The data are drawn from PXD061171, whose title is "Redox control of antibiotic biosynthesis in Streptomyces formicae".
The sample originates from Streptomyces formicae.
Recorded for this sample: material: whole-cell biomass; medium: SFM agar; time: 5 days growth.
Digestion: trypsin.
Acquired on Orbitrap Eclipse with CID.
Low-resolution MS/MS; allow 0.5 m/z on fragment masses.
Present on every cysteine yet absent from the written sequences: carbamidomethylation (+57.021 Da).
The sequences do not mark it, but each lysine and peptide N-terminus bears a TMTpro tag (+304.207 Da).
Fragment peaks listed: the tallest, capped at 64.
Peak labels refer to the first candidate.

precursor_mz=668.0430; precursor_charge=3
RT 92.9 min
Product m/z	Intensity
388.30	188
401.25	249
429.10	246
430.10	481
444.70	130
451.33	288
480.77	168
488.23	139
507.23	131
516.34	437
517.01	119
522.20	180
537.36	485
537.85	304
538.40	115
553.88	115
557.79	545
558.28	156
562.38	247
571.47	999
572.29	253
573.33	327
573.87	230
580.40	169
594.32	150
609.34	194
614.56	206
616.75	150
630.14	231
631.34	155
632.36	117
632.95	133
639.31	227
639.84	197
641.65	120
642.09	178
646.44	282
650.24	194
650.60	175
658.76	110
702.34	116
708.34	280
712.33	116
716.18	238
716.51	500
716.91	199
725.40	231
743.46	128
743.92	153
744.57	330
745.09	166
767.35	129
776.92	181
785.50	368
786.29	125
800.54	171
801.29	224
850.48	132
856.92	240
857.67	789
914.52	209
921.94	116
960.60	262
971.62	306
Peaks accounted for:
401.25,y3
571.47,y5
785.50,y7
971.62,y9
614.56,y12^2+
646.44,b3
960.60,b6
609.34,b9^2+
716.51,b11^2+
745.09,b12^2+
914.52,y8 or b15^2+
572.29,y5 M+1
Leading candidate: LLDEGQAGEN(deam)VGLLLR
Probability correct: 0.95
PTMs: deamidation on N10
Calculated mass: 2001.1067 Da
Precursor mass error: +0.2 ppm
Share of listed intensity explained: 26%
Measured neutral mass: 2001.107 Da